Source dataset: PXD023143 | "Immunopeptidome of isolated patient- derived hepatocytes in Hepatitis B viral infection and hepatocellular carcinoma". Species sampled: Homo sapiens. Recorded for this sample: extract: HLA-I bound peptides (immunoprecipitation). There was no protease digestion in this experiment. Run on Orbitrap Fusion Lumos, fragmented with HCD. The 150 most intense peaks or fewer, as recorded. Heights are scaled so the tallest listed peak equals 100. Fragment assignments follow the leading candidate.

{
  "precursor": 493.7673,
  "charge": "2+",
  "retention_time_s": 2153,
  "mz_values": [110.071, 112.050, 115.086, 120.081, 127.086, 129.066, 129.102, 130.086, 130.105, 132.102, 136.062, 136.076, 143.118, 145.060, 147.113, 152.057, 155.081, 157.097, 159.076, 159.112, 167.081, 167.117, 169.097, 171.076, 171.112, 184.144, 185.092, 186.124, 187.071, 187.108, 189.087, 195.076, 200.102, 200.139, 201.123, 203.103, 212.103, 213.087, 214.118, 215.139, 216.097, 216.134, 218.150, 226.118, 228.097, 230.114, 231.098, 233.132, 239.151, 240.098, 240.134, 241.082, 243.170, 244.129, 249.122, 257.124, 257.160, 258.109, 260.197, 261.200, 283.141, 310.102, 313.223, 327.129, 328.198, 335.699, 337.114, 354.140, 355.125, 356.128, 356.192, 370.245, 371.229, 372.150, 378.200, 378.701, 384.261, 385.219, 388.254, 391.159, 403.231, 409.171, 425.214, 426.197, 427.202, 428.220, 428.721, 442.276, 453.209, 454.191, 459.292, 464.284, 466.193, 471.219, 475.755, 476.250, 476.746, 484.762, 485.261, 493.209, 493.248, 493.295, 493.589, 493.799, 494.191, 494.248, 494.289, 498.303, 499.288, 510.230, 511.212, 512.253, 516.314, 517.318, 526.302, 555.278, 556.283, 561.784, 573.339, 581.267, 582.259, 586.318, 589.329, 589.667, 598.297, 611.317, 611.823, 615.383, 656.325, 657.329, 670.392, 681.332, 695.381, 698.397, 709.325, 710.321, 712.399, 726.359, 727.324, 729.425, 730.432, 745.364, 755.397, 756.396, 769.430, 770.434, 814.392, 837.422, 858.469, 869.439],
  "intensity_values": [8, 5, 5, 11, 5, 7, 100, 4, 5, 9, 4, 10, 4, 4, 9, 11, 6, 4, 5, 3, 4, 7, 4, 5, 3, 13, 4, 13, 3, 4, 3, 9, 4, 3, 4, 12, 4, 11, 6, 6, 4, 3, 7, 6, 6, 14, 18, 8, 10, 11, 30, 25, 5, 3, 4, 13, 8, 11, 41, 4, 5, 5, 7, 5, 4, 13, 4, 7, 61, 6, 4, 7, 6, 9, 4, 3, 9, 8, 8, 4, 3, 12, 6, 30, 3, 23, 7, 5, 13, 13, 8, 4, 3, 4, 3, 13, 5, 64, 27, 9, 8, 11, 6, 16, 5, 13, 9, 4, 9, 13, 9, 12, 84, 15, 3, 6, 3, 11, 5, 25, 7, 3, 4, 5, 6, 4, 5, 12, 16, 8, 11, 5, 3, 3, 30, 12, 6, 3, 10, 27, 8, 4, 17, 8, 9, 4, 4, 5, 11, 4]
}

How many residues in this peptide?
It has 9 residues.

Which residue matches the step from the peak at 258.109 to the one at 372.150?
For a gap of 114.041, the match is asparagine (N), with residue mass 114.043.

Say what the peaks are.
mz,ion
132.10,y1
260.20,y2
388.25,y3
459.29,y4
516.31,y5
615.38,y6
729.43,y7
858.47,y8
258.11,b2
372.15,b3
471.22,b4
428.22,b8++
243.17,y2-NH3
370.25,y3-H2O
371.23,y3-NH3
499.29,y5-NH3
712.40,y7-NH3
240.10,b2-H2O
241.08,b2-NH3
354.14,b3-H2O
355.13,b3-NH3
453.21,b4-H2O
454.19,b4-NH3
510.23,b5-H2O
511.21,b5-NH3
581.27,b6-H2O
709.33,b7-H2O
837.42,b8-H2O
230.11,a2
484.76,p-H2O++
129.07,GA internal
129.10,VG-CO internal
157.10,VG internal
186.12,NV-CO internal
200.10,AQ internal
214.12,NV internal
257.12,GAQ internal
257.16,QK internal
328.20,AQK internal
356.19,VGAQ internal
385.22,GAQK internal
130.11,VG-CO internal M+1
261.20,y2 M+1
356.13,b3-NH3 M+1
428.72,b8++ M+1
485.26,p-H2O++ M+1
517.32,y5 M+1
730.43,y7 M+1

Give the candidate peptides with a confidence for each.
QENVGAQKI - 0.99

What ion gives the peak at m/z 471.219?
Peak m/z 471.219 -> b4: the first 4 residues (QENV), charge 1+.